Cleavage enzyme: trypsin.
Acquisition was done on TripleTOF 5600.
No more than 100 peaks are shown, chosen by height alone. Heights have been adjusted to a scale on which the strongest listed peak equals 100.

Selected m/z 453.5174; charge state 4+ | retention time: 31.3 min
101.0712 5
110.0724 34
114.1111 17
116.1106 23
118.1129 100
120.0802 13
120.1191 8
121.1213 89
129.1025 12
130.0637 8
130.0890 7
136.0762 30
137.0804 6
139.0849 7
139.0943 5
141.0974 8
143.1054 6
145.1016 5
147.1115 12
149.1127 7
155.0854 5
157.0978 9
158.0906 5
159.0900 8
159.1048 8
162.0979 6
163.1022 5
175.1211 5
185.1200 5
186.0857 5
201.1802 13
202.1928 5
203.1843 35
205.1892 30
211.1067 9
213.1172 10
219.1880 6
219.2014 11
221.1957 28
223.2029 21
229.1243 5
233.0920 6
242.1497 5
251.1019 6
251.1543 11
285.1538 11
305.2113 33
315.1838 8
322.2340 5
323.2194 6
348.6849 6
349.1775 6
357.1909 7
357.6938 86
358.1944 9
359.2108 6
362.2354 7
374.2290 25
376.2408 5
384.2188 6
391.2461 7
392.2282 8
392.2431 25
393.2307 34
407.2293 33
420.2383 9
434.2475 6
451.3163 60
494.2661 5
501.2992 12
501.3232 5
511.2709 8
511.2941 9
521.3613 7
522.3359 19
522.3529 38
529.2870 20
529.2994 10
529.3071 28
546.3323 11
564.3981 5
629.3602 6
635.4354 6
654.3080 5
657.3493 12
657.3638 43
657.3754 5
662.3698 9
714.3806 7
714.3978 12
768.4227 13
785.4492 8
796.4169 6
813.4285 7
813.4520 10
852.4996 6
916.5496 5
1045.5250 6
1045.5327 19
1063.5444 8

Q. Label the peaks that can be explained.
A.
y1 451.3163
y2 522.3529
y3 635.4354
b1 392.2431
b2 529.3071
b3 657.3638
b4 714.3806
b4++ 357.6938
b5 813.4520
b5++ 407.2293
b7 1063.5444
b2-H2O 511.2941
b4-H2O++ 348.6849
b4-NH3++ 349.1775
b5-NH3 796.4169
b7-H2O 1045.5327
a3 629.3602
a5 785.4492
internal-QGV 285.1538
Imm-Q 101.0712
Imm-H 110.0724
Imm-Y 136.0762
cleaved tag 305.2113
reporter 114.1111
reporter 116.1106
reporter 118.1129
reporter 120.1191
reporter 121.1213
Imm-Y iso1 137.0804
b4++ iso1 358.1944

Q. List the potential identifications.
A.
#1 [iTRAQ8plex]-SHQGVYSLLAK[iTRAQ8plex] (0.99)

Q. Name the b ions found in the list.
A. b1, b2, b3, b4, b5 and b7.

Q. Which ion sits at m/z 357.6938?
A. m/z: 357.6938 | Ion: b4++ | Description: the first 4 residues (SHQG), charge 2+

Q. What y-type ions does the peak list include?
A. y1, y2 and y3.

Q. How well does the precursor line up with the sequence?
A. From the calculated m/z, 453.5213, an error of -8.7 ppm follows.